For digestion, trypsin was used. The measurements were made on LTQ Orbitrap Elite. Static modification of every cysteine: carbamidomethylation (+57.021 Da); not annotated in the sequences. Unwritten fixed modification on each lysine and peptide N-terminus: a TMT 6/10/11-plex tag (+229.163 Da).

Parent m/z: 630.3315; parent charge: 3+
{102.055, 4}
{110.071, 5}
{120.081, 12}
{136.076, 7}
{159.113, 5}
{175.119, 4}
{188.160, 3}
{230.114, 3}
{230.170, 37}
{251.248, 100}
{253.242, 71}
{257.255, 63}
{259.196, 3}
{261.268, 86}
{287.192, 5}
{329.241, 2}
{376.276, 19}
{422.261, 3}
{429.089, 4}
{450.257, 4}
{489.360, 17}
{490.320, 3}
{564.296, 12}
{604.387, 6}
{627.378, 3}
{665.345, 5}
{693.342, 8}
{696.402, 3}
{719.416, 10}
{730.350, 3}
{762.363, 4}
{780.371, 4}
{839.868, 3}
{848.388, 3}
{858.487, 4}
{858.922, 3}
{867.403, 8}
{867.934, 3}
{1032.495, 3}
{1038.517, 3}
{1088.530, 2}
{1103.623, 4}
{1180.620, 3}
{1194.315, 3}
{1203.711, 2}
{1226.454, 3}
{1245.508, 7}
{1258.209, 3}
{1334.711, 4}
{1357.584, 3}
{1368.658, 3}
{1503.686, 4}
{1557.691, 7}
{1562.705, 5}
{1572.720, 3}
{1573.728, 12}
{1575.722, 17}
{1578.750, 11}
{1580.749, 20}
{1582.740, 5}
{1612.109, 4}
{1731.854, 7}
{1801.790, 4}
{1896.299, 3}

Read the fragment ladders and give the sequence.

Converting the precursor at m/z 630.3315 (3+) to neutral mass gives 1887.973 Da.

With water plus a proton (19.018) as the starting point, the y ladder from the C-terminus reads:
y1 376.276: +357.258 = K(+229.16)
y2 489.360: +113.084 = L/I
y3 604.387: +115.027 = D
y4 719.416: +115.029 = D
From the last y ion to the whole peptide (MH+): 1169.56 = an unresolved gap

b fragments, read from the N-terminus, starting with one proton (1.007):
b1 287.192: +286.185 = G with the terminal +229.16
b2 450.257: +163.065 = Y
b3 564.296: +114.039 = N
b4 693.342: +129.046 = E
b5 780.371: +87.029 = S
b6 867.403: +87.032 = S

Between the cleavages of b 867.403 and y 719.416, by the precursor mass: 303.17 = a gap, perhaps F + R

Result: GYNESS[303.17]DDLK, incomplete where a mass is shown. L stands for leucine or isoleucine, which have the same mass.

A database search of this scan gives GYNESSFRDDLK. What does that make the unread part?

FR accounts for the 303.17 gap (calc. 303.170).
Total: 1887.973 Da calculated, 1887.973 Da from the precursor.

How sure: high, 99%
Peak annotations: 102.055: immonium E, 120.081: immonium F, 136.076: immonium Y, 230.170: whole tag, 259.196: a1, 287.192: b1, 376.276: y1, 422.261: a2, 450.257: b2, 489.360: y2, 564.296: b3, 604.387: y3, 665.345: a4, 693.342: b4, 719.416: y4, 762.363: b5-18, 780.371: b5, 858.487: y5-17, 867.403: b6